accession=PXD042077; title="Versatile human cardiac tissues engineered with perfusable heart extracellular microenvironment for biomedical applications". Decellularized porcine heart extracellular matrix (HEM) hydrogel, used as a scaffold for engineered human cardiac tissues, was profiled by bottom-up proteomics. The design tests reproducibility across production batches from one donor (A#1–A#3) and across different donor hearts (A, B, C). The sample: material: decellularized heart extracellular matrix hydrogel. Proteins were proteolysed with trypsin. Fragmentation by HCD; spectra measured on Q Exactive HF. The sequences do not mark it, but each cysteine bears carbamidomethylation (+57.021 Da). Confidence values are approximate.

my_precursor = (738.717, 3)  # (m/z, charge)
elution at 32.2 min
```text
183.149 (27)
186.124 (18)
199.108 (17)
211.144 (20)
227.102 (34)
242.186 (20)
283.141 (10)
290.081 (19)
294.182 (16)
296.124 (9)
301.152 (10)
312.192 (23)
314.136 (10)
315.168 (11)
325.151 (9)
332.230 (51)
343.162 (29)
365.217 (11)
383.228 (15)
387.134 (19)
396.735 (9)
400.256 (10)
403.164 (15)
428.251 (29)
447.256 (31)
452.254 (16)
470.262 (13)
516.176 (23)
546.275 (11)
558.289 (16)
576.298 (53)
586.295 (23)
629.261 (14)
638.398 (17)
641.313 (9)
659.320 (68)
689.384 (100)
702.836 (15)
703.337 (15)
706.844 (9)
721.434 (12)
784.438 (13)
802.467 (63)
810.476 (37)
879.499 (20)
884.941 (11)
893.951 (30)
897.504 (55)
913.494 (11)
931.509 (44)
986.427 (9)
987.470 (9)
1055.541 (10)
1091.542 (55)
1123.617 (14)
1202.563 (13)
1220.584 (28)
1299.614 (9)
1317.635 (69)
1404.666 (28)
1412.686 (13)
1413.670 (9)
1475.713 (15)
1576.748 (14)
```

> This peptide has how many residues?
Residue count: 20.

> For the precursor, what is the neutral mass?
Neutral mass = 3 × (m/z − 1.00728) = 2213.129 Da.

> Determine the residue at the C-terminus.
The residue is lysine (K).

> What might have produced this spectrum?
1. LKGEPLTASPECEIIEDGKK 99%

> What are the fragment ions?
[(332.230, "y3"), (447.256, "y4"), (576.298, "y5"), (689.384, "y6"), (802.467, "y7"), (931.509, "y8"), (1091.542, "y9"), (546.275, "y9 2+"), (1220.584, "y10"), (1317.635, "y11"), (659.320, "y11 2+"), (1404.666, "y12"), (702.836, "y12 2+"), (1475.713, "y13"), (1576.748, "y14"), (893.951, "y16 2+"), (242.186, "b2"), (428.251, "b4"), (810.476, "b8"), (897.504, "b9"), (1412.686, "b13"), (706.844, "b13 2+"), (558.289, "y5-H2O"), (913.494, "y8-H2O"), (1202.563, "y10-H2O"), (1299.614, "y11-H2O"), (884.941, "y16-H2O 2+"), (396.735, "b8-H2O 2+"), (879.499, "b9-H2O"), (400.256, "a4"), (183.149, "int PL-CO"), (186.124, "int KG"), (199.108, "int EP-CO"), (211.144, "int PL"), (227.102, "int EP"), (290.081, "int EC"), (294.182, "int PLT-H2O"), (296.124, "int SPE-H2O"), (301.152, "int DGK"), (312.192, "int PLT"), (314.136, "int SPE"), (315.168, "int KGE"), (383.228, "int PLTA"), (387.134, "int PEC"), (403.164, "int CEI"), (470.262, "int PLTAS"), (516.176, "int PECE"), (629.261, "int PECEI"), (703.337, "y12 2+ isotope")]

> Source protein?
Titin (A0A480SN35), residues 6560 to 6579; the same sequence is also encoded elsewhere (other genes: 18).

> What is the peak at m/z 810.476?
What appears at m/z 810.476 is b8, namely the first 8 residues (LKGEPLTA), charge 1+.